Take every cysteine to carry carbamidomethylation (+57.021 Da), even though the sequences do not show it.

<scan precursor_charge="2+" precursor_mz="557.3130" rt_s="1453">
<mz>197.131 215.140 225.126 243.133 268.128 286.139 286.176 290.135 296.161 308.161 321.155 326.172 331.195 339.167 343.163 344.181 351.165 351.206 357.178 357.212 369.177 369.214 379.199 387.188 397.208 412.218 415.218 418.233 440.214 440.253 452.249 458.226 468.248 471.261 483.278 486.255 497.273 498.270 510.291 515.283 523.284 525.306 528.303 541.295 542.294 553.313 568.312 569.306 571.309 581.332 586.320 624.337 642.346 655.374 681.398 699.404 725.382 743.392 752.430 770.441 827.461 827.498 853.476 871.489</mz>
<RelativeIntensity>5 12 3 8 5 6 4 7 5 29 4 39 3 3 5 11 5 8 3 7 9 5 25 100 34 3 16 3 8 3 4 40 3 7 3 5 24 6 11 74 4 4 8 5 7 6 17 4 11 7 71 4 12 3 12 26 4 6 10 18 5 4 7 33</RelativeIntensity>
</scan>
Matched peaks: 871.489 y9; 243.133 b2; 571.309 b6; 525.306 y5-H2O; 853.476 y9-H2O; 225.126 b2-H2O; 296.161 b3-H2O; 452.249 b5-H2O; 215.140 a2; 286.176 a3
Possible peptides:
#1 LEAVGTGIEPK, 60%
Observed mass: 1112.611 Da

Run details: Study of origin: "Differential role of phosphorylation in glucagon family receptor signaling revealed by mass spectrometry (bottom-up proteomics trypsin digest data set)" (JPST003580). The sample derives from Homo sapiens. Experimental condition: strain: FreeStyle 293-F; material: cells; treatment: vehicle (DMSO); time: 10 min. Digestion enzyme: trypsin.